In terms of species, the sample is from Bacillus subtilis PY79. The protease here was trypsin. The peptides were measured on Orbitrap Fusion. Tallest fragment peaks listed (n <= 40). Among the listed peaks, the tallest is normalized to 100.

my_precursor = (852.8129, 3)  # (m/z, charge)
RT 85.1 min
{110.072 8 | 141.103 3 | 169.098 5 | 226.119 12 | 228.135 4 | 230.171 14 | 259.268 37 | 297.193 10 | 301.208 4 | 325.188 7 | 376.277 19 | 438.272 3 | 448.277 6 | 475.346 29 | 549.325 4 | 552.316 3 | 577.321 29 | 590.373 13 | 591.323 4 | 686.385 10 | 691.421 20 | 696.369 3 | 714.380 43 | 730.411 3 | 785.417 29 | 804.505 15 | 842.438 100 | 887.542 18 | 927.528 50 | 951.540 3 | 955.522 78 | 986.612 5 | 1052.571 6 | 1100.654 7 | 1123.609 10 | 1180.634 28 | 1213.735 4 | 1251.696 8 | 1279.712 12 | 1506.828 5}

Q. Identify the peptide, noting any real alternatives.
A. (+229.16)-AFEHAGLPAGVLNVM(+15.99)LTDVK(+229.16)
How sure: very strong
Could also be: none close

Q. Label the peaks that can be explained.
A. 376.277 y1, 475.346 y2, 590.373 y3, 691.421 y4, 804.505 y5, 951.540 y6, 301.208 b1, 448.277 b2, 577.321 b3, 714.380 b4, 785.417 b5, 842.438 b6, 955.522 b7, 1052.571 b8, 1123.609 b9, 1180.634 b10, 1279.712 b11, 1506.828 b13, 887.542 y6-CH4SO, 986.612 y7-CH4SO, 1100.654 y8-CH4SO, 1213.735 y9-CH4SO, 696.369 b4-H2O, 549.325 a3, 686.385 a4, 927.528 a7, 141.103 PA-CO internal, 169.098 PA internal, 226.119 PAG internal, 228.135 LN internal, 325.188 PAGV internal, 438.272 PAGVL internal, 552.316 PAGVLN internal, 110.072 imm(H), 230.171 intact tag

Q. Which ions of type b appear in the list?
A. b1, b2, b3, b4, b5, b6, b7, b8, b9, b10, b11 and b13.

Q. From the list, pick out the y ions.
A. y1, y2, y3, y4, y5 and y6.